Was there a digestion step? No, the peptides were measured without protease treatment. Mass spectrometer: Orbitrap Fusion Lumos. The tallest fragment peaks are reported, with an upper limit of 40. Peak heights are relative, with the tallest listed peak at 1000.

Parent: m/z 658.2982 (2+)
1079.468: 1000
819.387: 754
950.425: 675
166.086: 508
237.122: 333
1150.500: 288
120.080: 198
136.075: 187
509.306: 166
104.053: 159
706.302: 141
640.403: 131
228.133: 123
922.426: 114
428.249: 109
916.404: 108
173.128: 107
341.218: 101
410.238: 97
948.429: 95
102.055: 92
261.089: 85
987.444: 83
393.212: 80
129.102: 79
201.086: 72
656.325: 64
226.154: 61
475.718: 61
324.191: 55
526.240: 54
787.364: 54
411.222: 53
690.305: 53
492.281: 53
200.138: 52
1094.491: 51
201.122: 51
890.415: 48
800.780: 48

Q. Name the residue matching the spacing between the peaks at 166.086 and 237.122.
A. The gap amounts to 71.036; the matching residue is alanine (A) at residue mass 71.037.

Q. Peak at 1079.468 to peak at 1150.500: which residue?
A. The peaks are 71.032 apart, matching alanine (A) with residue mass 71.037.

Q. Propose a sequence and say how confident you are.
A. {"YPKDSDLMEAF": "very strong"}

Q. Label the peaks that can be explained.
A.
166.09: y1
237.12: y2
706.30: b6
819.39: b7
950.43: b8
475.72: b8++
1079.47: b9
1150.50: b10
922.43: a8
201.09: int EA
226.15: int PK
261.09: int ME
656.33: int PKDSDL
102.06: E immonium
104.05: M immonium
120.08: F immonium
136.08: Y immonium